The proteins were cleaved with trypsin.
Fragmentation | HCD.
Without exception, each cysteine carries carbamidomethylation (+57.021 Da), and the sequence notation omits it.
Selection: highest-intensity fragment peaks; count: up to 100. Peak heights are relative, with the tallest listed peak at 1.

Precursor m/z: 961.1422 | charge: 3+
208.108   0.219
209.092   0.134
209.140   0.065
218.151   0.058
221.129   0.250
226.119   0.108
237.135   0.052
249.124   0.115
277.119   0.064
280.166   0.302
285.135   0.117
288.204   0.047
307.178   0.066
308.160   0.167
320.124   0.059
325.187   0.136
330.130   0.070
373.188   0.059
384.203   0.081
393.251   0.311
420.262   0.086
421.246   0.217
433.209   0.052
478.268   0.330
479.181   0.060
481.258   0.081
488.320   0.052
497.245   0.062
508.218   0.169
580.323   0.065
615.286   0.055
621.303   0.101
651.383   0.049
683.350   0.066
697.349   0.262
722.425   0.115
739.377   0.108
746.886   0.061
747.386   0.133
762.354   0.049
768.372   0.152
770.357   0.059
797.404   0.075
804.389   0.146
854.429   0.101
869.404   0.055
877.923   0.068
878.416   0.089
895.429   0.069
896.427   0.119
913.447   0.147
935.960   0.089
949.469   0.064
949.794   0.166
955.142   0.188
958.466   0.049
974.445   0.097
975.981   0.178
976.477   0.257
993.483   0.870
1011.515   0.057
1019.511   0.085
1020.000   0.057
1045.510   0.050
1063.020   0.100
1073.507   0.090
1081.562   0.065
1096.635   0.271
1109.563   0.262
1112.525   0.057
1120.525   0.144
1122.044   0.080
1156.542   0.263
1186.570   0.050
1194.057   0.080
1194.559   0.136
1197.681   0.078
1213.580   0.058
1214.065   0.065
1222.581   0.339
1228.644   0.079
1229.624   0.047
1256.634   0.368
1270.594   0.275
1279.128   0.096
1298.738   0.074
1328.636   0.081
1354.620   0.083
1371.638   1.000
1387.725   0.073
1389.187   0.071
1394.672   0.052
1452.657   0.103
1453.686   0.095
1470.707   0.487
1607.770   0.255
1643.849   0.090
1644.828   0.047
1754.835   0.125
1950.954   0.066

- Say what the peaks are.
  y4 at 508.218, y5 at 621.303, y6 at 768.372, y7 at 896.427, y8 at 993.483, y8²⁺ at 497.245, y9 at 1156.542, y10 at 1270.594, y11 at 1371.638, y12 at 1470.707, y13 at 1607.770, y13²⁺ at 804.389, y14 at 1754.835, y14²⁺ at 877.923, y16 at 1950.954, y16²⁺ at 975.981, y18²⁺ at 1063.020, y19²⁺ at 1120.525, y20²⁺ at 1194.057, y21²⁺ at 1222.581, b2 at 226.119, b3 at 325.187, y7-H2O at 878.416, y11-NH3 at 1354.620, y12-NH3 at 1453.686, y14-NH3²⁺ at 869.404, y21-NH3²⁺ at 1214.065, b2-H2O at 208.108, b2-NH3 at 209.092, b3-H2O at 307.178, b3-NH3 at 308.160, b4-H2O at 420.262, b4-NH3 at 421.246, b5-NH3 at 478.268, b7-H2O at 739.377, b9-H2O at 913.447, b11-H2O at 1109.563, b12-H2O at 1256.634, b13-NH3 at 1394.672, b13-H2O²⁺ at 697.349, b14-H2O²⁺ at 746.886, b15-H2O²⁺ at 797.404, b16-H2O²⁺ at 854.429, b17-H2O²⁺ at 935.960, b20-H2O²⁺ at 1122.044, prec-H2O³⁺ at 955.142, internal-HV-CO at 209.140, internal-HV at 237.135, internal-FH at 285.135, internal-GFD at 320.124, internal-PQF at 373.188, internal-VFH at 384.203, internal-LGFD at 433.209, internal-PVFH at 481.258, internal-PVFHV at 580.323, y16²⁺ isotope at 976.477, y20²⁺ isotope at 1194.559

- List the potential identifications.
  QPVLGFDSSPVFHVTNYPQFLSMDR 0.99

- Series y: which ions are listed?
  y4, y5, y6, y7, y8, y9, y10, y11, y12, y13, y14, y16, y18, y19, y20 and y21.

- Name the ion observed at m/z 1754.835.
  m/z 1754.835 is identified as y14, representing the last 14 residues (FHVTNYPQFLSMDR), charge 1+.

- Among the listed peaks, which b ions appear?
  b2 and b3.